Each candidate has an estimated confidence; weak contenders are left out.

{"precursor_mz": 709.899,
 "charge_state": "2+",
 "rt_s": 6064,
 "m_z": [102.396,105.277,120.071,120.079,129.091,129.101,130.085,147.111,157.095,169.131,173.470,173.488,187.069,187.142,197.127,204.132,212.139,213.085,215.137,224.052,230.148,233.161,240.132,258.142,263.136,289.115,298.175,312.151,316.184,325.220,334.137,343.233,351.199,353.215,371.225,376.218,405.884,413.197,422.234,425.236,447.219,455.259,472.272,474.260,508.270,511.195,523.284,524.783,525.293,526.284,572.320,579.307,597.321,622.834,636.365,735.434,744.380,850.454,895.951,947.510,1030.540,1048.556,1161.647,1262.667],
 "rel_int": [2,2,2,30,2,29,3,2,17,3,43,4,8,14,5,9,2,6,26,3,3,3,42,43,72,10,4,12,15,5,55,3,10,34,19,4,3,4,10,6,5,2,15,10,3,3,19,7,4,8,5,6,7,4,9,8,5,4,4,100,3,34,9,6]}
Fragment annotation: y1 +K = 147.111; y2 +G = 204.132; y3 +F = 351.199; y4 +A = 422.234; y5 +T = 523.284; y6 +I = 636.365; y7 +V = 735.434; y8 +D = 850.454; y9 +P = 947.510; y9^2 = 474.260; y10 +T = 1048.556; y10^2 = 524.783; y11 +L = 1161.647; b1 +(carb)-L = 157.095; b2 +T = 258.142; b3 +L = 371.225; b4 +T = 472.272; y1-NH3 = 130.085; y10-H2O = 1030.540; y11-H2O^2 = 572.320; b2-H2O = 240.132; b3-H2O = 353.215; a1 = 129.101; a2 = 230.148; a3 = 343.233; int(TL-CO) = 187.142; int(TL-H2O) = 197.127; int(PD) = 213.085; int(TL) = 215.137; int(TLT-H2O) = 298.175; int(PDV) = 312.151; int(TLT) = 316.184; int(TPDV) = 413.197; int(PDVI) = 425.236; int(PDVIT) = 526.284; int(PDVITA) = 597.321; immonium F = 120.079
Top candidate: (carb)-LTLTPDVITAFGK
Estimated probability: 90%
Mods: carbamylation on the N-terminus | Share of listed intensity explained: 68% | Source protein: ATP synthase peripheral stalk subunit OSCP, mitochondrial (ROHU_018661, A0A498NAQ8)

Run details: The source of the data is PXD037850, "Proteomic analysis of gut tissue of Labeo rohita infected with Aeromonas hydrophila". Sample origin: Labeo rohita. Conditions of this sample: material: intestine tissue; treatment: vehicle (PBS injection); time: 48 hours post infection. Enzyme used for proteolysis: trypsin. The instrument in this experiment was Orbitrap Fusion; ions were fragmented by HCD.